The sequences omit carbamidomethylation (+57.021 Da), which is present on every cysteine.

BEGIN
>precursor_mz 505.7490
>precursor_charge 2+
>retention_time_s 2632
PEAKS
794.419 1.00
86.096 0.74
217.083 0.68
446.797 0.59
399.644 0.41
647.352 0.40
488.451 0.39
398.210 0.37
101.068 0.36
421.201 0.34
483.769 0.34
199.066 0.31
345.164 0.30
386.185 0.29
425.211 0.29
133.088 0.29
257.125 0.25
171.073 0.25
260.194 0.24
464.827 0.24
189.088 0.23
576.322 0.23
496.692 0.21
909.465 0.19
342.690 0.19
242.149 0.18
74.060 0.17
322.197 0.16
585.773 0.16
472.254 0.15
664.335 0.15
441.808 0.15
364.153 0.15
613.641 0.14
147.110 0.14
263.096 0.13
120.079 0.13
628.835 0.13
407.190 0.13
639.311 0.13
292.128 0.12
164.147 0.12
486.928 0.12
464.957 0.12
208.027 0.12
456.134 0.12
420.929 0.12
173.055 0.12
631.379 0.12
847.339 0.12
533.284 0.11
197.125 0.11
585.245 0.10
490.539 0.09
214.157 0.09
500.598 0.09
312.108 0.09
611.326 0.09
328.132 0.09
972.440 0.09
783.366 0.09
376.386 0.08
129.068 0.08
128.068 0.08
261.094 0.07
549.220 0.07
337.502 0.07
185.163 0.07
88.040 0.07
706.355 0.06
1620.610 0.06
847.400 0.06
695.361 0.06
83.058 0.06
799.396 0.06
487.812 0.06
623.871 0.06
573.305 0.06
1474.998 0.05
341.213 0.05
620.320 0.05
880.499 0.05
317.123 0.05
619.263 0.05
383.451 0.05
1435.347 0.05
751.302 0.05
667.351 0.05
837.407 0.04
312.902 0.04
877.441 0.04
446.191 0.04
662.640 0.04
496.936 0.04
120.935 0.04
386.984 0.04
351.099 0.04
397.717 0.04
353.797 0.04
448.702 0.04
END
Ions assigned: 74.060 a_1 | 86.096 imm. L/I | 88.040 imm. D | 120.079 imm. F | 147.110 y_1 | 189.088 a_2 | 217.083 b_2 | 257.125 int ANA | 260.194 y_2 | 364.153 b_3 | 397.717 y_7++ | 549.220 b_5 | 576.322 y_5 | 647.352 y_6 | 751.302 b_7 | 794.419 y_7 | 909.465 y_8
Best match: TDFANAMIK (high, 90%)
Formula: C44H71N11O14S | Error: -6.7 ppm | Explained intensity: 30% | Backbone bonds with an ion: 7 of 8 | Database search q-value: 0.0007 | From protein: Peroxidase (L484_013984, W9QU60) | Residues: 292-300 | Order not shown by the fragments: A6-M7

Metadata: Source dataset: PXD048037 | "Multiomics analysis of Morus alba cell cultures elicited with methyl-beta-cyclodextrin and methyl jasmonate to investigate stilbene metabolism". Sampled organism(s): Morus alba. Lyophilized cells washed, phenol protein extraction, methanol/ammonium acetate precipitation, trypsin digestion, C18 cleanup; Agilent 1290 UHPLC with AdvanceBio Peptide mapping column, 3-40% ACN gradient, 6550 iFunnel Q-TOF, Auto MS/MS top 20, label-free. Proteolysis was carried out with trypsin. Instrument = 6550 iFunnel Q-TOF LC/MS; fragmentation = CID.